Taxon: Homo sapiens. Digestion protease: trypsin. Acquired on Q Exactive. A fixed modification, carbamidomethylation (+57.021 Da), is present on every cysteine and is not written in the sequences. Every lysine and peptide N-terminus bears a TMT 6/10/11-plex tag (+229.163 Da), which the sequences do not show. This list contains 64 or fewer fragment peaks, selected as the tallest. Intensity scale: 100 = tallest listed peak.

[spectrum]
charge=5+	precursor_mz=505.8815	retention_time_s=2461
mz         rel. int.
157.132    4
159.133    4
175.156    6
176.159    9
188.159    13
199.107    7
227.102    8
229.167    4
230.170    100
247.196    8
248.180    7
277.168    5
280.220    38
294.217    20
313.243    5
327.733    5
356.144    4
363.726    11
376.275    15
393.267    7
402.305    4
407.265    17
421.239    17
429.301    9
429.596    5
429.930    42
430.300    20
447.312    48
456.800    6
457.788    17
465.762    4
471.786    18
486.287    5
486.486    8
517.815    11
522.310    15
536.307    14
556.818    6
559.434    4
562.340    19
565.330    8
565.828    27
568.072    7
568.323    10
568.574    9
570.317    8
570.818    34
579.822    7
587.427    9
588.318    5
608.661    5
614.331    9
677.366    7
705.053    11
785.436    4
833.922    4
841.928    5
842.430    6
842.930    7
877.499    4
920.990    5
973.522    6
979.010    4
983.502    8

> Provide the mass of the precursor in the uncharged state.
Applying (m/z − 1.00728) × 5 yields 2524.371 Da.

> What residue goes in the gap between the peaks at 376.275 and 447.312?
The gap equals 71.037 and corresponds to alanine (A), which has a residue mass of 71.037.

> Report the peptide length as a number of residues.
13 residues long.

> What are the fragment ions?
376.275 y1 +K, 447.312 y2 +A, 562.340 y3 +D, 677.366 y4 +D, 517.815 y5++ +K, 429.930 y7+++ +PR, 587.427 b1 +K, 294.217 b1++, 407.265 b3++ +PE, 471.786 b4++ +E, 536.307 b5++ +E, 429.301 y2-H2O, 920.990 y12-H3PO4++, 570.818 b6-H3PO4++, 973.522 b10-H2O++, 559.434 a1, 486.287 precursor-H3PO4^5, 356.144 internal PEE, 588.318 internal KDD, 230.170 tag ion, 486.486 precursor-H3PO4^5 M+1

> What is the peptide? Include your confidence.
1. KPEEES(ph)PRKDDAK (99%)

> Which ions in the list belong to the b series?
b1, b3, b4 and b5.

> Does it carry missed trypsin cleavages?
The number of missed sites is 2: after R8 and K9.